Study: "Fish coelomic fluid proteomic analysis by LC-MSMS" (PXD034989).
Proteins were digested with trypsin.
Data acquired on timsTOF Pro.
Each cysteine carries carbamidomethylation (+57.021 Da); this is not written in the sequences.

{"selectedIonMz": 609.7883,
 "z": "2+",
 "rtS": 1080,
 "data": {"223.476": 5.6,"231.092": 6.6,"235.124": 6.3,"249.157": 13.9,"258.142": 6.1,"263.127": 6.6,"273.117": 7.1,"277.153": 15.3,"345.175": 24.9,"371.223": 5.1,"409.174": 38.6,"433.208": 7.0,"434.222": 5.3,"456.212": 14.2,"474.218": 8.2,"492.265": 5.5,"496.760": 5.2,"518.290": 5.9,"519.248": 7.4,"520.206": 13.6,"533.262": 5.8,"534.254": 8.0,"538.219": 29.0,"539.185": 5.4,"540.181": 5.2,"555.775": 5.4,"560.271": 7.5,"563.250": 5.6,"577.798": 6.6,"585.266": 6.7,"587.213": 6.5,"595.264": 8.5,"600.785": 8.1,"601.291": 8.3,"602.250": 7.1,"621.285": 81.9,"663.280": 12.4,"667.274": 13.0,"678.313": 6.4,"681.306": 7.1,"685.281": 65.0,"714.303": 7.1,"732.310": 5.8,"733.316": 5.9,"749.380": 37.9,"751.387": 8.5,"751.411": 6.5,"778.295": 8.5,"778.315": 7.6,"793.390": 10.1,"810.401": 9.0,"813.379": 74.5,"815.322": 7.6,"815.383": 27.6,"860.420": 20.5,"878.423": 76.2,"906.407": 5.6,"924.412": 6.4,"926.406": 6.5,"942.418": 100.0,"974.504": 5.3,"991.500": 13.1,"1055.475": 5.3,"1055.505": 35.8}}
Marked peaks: y7 942.418; y5-CH4SO 621.285; y7-CH4SO 878.423; y6 813.379; y5 685.281; y3 409.174; y6-CH4SO 749.380; y8 1055.505; y4 538.219; y3-CH4SO 345.175; b2 277.153; a2 249.157; y4-H2O 520.206; y8-CH4SO 991.500; y5-H2O 667.274; b6 810.401; prec-H2O^2+ iso1 601.291; y4-CH4SO 474.218; prec-H2O^2+ 600.785; int EKFE 534.254; y8-H2O^2+ 519.248; y7-H2O 924.412; int EK 258.142
Proposed sequence: YIEKFEM(+15.99)DK
P(correct): 99%
PTMs: oxidation on M7; Formula: C55H83N11O18S; Explained intensity: 69%; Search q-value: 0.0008; Observed mass: 1217.562 Da; Stretches of unproven order: M7-K9